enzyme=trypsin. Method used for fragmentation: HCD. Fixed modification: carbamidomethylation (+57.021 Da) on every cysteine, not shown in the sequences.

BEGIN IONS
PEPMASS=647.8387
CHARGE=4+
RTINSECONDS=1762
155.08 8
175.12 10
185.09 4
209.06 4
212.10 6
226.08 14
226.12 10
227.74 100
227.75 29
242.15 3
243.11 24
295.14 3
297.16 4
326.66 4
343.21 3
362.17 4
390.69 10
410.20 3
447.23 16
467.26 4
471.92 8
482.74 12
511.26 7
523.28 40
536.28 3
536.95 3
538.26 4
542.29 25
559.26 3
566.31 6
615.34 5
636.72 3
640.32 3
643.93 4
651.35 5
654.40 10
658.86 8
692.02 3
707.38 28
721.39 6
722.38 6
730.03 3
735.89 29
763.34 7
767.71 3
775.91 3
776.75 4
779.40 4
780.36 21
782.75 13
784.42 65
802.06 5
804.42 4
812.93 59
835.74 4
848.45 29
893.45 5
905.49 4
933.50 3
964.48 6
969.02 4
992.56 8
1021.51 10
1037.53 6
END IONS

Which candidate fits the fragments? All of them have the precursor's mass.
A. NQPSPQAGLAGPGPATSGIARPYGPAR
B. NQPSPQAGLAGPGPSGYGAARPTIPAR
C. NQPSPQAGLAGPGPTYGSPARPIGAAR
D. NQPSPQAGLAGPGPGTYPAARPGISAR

B.

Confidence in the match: almost certain
Fragment assignments:
y_16++: 784.42
y_17++: 812.93
y_16+++: 523.28
y_15++: 735.89
y_18++: 848.45
y_14++: 707.38
y_17+++: 542.29
b_2: 243.11
b_8: 780.36
b_2-NH3: 226.08
y_25+++: 782.75
b_11: 1021.51
y_6: 654.40
QP internal: 226.12
y_1: 175.12
y_13++: 658.86
GP internal: 155.08
y_14+++: 471.92
y_10-NH3: 992.56
b_8-NH3: 763.34
y_23+++: 721.39
GPG internal: 212.10
b_10: 964.48
y_12++: 615.34
b_9: 893.45
PQA internal: 297.16
y_21++: 969.02
PS internal: 185.09
PSPQAG internal: 538.26
PQAGL internal: 467.26
y_17-NH3++: 804.42
y_3: 343.21
y_20++: 933.50
y_16-NH3++: 775.91
QPSP internal: 410.20
AGL internal: 242.15